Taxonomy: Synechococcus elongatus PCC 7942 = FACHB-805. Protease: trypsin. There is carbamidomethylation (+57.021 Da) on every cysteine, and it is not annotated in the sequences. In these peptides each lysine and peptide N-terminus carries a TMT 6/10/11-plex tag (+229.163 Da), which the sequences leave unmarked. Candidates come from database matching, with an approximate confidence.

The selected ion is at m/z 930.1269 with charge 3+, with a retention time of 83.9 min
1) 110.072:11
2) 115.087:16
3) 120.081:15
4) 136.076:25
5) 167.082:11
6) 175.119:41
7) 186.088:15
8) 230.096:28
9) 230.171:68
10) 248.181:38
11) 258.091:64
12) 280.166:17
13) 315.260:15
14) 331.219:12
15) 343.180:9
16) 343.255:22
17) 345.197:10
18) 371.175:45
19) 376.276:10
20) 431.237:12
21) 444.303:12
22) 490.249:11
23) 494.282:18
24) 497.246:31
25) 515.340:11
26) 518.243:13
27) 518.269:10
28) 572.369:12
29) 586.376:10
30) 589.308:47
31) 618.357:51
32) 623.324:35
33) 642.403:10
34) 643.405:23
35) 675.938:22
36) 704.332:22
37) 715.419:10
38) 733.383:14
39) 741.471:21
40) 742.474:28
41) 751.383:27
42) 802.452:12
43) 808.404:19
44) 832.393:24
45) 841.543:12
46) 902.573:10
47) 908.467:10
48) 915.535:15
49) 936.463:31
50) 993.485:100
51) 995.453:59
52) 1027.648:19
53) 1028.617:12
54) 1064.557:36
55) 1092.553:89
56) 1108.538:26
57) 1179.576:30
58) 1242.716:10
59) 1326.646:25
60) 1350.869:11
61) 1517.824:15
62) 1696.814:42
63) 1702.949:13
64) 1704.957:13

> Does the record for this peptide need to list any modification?
Nope.

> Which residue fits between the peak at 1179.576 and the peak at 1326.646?
The observed gap, 147.070, agrees with the residue mass of phenylalanine (F), 147.068.

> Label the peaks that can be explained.
175.119 -> y1, 431.237 -> y4, 518.269 -> y5, 589.308 -> y6, 704.332 -> y7, 832.393 -> y8, 995.453 -> y9, 1108.538 -> y10, 1179.576 -> y11, 1326.646 -> y12, 1696.814 -> y15, 331.219 -> b1, 494.282 -> b2, 623.324 -> b3, 751.383 -> b4, 808.404 -> b5, 936.463 -> b6, 993.485 -> b7, 1092.553 -> b8, 908.467 -> a6, 1064.557 -> a8, 186.088 -> internal QG, 230.096 -> internal PC-CO, 258.091 -> internal PC, 371.175 -> internal PCL, 518.243 -> internal PCLF, 120.081 -> imm F, 136.076 -> imm Y, 230.171 -> whole tag

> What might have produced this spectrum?
TYEQGQGVPCLFAIYQDASGQAR
Match confidence: almost certain